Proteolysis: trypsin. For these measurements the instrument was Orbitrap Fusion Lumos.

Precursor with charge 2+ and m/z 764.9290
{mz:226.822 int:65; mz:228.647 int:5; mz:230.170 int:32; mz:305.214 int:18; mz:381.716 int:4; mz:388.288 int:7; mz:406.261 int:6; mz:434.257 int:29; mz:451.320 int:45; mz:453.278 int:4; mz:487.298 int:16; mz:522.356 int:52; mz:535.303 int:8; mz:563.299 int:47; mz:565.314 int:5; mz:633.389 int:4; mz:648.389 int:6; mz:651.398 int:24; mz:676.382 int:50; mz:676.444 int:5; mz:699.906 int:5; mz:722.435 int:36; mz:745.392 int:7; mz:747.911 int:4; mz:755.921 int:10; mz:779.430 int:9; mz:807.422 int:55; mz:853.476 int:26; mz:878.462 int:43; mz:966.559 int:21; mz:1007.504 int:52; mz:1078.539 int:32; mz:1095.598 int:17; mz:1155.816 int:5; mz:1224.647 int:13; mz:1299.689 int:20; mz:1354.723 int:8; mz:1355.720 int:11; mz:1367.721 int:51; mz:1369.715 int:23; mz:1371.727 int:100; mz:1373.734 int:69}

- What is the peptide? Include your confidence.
  (tmtpro)-EELMAEAK(tmtpro), probability 0.99

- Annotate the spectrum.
  * 305.21 = tag ion
* 406.26 = a1
* 434.26 = b1
* 451.32 = y1
* 522.36 = y2
* 535.30 = a2
* 563.30 = b2
* 633.39 = y3-H2O
* 648.39 = a3
* 651.40 = y3
* 676.38 = b3
* 722.44 = y4
* 755.92 = parent-H2O²⁺
* 779.43 = a4
* 807.42 = b4
* 853.48 = y5
* 878.46 = b5
* 966.56 = y6
* 1007.50 = b6
* 1078.54 = b7
* 1095.60 = y7

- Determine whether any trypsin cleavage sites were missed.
  None were missed.

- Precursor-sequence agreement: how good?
  Error in ppm: -1.9 (calculated m/z 764.9305).

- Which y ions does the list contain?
  y1, y2, y3, y4, y5, y6 and y7.

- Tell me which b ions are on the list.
  b1, b2, b3, b4, b5, b6 and b7.